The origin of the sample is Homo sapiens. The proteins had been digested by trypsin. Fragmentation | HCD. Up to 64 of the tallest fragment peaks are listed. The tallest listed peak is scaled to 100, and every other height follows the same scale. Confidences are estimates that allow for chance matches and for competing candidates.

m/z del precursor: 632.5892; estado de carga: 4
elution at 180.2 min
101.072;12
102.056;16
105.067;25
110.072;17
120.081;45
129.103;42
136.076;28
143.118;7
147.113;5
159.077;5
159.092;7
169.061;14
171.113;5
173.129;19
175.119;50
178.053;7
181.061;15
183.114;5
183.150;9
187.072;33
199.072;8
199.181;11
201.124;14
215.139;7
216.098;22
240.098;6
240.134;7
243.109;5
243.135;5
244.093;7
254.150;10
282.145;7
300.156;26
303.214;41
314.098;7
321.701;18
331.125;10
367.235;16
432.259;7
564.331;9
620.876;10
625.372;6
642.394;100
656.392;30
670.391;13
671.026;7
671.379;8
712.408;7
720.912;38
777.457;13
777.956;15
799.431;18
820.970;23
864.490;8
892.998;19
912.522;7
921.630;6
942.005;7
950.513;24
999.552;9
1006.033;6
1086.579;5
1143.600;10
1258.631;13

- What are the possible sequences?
  * EGLISQDGSSLEALLRTDPLEKR - 99%

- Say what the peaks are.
  101.072: imm. Q
102.056: a1
143.118: internal GL-CO
159.077: a2
169.061: b2-H2O
171.113: internal GL
173.129: internal IS-CO
175.119: y1
183.114: internal IS-H2O
187.072: b2
201.124: internal IS
215.139: internal LE-CO
216.098: internal SQ
243.135: internal LE
244.093: internal QD
282.145: b3-H2O
300.156: b3
303.214: y2
321.701: y5++
331.125: internal SQD
432.259: y3
564.331: y9++
620.876: y10++
625.372: y5-NH3
642.394: y5
656.392: y11++
712.408: y12-NH3++
720.912: y12++
777.457: y13++
777.956: y13++ isotope
820.970: y14++
864.490: y15++
892.998: y16++
942.005: y17-NH3++
950.513: y17++
1006.033: y18-NH3++

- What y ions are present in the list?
  y1, y2, y3, y5, y9, y10, y11, y12, y13, y14, y15, y16 and y17.

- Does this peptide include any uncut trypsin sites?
  Uncut after R16 and K22; total 2.

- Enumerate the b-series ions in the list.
  b2 and b3.

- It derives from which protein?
  Zinc finger protein ubi-d4 (DPF2, Q92785), residues 109 to 131.